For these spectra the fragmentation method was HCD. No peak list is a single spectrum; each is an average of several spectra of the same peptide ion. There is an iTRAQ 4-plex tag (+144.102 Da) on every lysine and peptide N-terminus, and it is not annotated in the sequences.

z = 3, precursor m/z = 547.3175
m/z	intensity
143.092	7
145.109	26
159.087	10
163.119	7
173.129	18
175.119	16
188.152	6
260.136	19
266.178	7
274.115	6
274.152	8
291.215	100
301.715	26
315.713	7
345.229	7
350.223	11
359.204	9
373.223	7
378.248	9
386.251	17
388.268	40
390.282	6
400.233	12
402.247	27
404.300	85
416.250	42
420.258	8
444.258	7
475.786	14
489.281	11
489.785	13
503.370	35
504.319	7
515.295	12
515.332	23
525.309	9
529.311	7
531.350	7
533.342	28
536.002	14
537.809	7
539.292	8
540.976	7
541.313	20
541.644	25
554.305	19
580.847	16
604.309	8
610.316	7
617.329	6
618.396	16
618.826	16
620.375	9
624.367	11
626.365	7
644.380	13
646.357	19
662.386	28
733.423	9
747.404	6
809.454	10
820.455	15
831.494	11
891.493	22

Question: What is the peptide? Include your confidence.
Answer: KNVSNFEEIK (0.99)

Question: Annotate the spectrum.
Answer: intact tag = 145.109 | b2++ = 266.178 | y1 = 291.215 | b3++ = 315.713 | b4-H2O++ = 350.223 | y2 = 404.300 | b5++ = 416.250 | b6++ = 489.785 | y3-H2O = 515.332 | b2 = 531.350 | y3 = 533.342 | p-H2O+++ = 541.313 | p-NH3+++ = 541.644 | b7++ = 554.305 | b8-NH3++ = 610.316 | b8++ = 618.826 | y4-H2O = 644.380 | y4 = 662.386 | y5 = 809.454 | b5 = 831.494

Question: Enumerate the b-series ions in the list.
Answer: b2, b3, b5, b6, b7 and b8.

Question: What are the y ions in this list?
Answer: y1, y2, y3, y4 and y5.

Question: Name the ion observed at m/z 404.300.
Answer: Assignment for m/z 404.300: y2, i.e. the last 2 residues (IK), charge 1+.